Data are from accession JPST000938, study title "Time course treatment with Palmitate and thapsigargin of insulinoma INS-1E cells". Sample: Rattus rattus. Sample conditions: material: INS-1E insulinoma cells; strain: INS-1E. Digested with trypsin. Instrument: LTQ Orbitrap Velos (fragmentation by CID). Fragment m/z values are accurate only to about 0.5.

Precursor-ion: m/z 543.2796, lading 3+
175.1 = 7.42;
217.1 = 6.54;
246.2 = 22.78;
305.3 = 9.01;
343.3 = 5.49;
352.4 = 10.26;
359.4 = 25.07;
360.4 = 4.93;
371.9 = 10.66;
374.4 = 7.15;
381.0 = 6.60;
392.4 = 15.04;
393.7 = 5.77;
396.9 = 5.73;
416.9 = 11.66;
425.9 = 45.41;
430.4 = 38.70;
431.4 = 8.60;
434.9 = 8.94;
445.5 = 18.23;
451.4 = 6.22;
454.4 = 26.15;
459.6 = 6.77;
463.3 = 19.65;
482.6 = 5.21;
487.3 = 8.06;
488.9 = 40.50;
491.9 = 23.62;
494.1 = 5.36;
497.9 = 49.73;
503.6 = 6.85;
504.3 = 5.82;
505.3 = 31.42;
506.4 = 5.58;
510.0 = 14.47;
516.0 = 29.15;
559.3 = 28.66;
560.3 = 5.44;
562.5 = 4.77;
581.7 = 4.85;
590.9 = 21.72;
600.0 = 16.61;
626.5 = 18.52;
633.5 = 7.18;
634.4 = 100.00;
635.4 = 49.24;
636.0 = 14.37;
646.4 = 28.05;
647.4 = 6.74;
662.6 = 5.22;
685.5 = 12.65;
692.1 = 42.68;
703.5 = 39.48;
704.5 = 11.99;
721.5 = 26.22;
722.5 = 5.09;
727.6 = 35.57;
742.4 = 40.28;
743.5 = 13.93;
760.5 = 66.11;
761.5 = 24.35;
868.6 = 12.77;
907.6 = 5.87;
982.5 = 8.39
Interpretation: (itraq8)-SLESM(ox)GGSEALAR, 99%
Modified residues: an iTRAQ 8-plex tag on the N-terminus and oxidation on M5
Molecular formula: C59[13C]7H114N19[15N]O25S
Theoretical neutral mass: 1626.8190 Da
Matched intensity: 74%
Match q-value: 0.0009
Peak labels: 175.1 (y1), 246.2 (y2), 343.3 (y7-H2O 2+), 352.4 (y7 2+), 359.4 (y3), 360.4 (y3 iso1), 371.9 (y8-H2O 2+), 381.0 (y8 2+), 392.4 (b1), 430.4 (y4), 431.4 (y4 iso1), 445.5 (y9-H2O 2+), 454.4 (y9 2+ or b6-H2O 2+), 463.3 (b6 2+), 487.3 (b2-H2O), 488.9 (y10-H2O 2+), 491.9 (b7 2+), 497.9 (y10 2+), 505.3 (b2), 506.4 (b2 iso1), 559.3 (y5), 560.3 (y5 iso1), 562.5 (y11 2+), 590.9 (b9-H2O 2+), 600.0 (b9 2+), 626.5 (b10-H2O 2+), 634.4 (b3), 646.4 (y6), 647.4 (y6 iso1), 685.5 (y7-H2O), 692.1 (b11 2+), 703.5 (y7), 704.5 (y7 iso1), 721.5 (b4), 722.5 (b4 iso1), 727.6 (b12 2+), 760.5 (y8), 761.5 (y8 iso1), 868.6 (b5), 982.5 (b7)